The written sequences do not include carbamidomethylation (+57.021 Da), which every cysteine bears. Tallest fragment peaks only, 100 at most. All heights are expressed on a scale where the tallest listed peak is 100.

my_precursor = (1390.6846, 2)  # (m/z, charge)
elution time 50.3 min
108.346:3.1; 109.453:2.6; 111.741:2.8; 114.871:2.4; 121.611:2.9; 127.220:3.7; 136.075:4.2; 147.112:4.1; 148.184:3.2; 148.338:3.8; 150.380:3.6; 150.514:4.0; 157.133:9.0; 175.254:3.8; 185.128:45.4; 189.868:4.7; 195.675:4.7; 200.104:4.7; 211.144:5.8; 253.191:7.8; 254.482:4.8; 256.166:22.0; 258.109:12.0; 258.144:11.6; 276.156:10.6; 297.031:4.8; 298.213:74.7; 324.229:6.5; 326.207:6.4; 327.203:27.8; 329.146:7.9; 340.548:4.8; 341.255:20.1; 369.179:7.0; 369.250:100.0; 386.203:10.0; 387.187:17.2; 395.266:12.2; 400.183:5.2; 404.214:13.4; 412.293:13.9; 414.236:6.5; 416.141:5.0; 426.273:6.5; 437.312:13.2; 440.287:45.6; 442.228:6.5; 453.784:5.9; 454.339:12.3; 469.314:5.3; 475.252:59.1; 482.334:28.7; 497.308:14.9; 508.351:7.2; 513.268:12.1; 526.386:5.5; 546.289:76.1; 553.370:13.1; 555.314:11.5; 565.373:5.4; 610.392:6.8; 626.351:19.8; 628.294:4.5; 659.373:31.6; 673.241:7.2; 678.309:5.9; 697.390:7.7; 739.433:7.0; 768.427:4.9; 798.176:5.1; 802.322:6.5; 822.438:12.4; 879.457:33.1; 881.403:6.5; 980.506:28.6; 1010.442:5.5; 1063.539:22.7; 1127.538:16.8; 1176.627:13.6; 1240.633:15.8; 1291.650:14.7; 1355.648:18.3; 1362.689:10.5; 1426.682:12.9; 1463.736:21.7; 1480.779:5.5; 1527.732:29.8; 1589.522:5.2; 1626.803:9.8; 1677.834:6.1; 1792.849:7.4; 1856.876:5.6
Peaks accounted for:
mz,ion
147.112,y1 +K
276.156,y2 +E
404.214,y3 +Q
475.252,y4 +A
546.289,y5 +A
659.373,y6 +I
822.438,y7 +Y
879.457,y8 +G
980.506,y9 +T
1127.538,y10 +M[Oxidation]
1240.633,y11 +L
1355.648,y12 +D
1426.682,y13 +A
1527.732,y14 +T
1626.803,y15 +V
185.128,b2 +AL
298.213,b3 +I
369.250,b4 +A
482.334,b5 +L
553.370,b6 +A
610.392,b7 +G
739.433,b8 +E
258.144,y2-H2O
386.203,y3-H2O
387.187,y3-NH3
1063.539,y10-CH4SO
1176.627,y11-CH4SO
1291.650,y12-CH4SO
1362.689,y13-CH4SO
1463.736,y14-CH4SO
1677.834,y16-CH4SO
1792.849,y17-CH4SO
157.133,a2
341.255,a4
454.339,a5
200.104,int(AQ)
256.166,int(ALA)
258.109,int(QE)
329.146,int(AQE)
400.183,int(AAQE)
416.141,int(ANDD)
136.075,imm. Y
Suggested sequence: ALIALAGEANDDVTADLM[Oxidation]TGYIAAQEK
Confidence: 99%
Modified residues: oxidation on M18 | Error: -1.4 ppm | Cleavages seen: 22 of 26 | Neutral mass: 2779.355 Da | Stretches of unproven order: A1-L2, A9-D12

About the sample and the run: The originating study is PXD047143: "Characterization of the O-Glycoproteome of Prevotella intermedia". The sample was obtained from Prevotella intermedia ATCC 25611 = DSM 20706. Sample details: strain: ATCC 25611. The peptides come from proteins digested with trypsin. Note that the instrument was Orbitrap Fusion Lumos.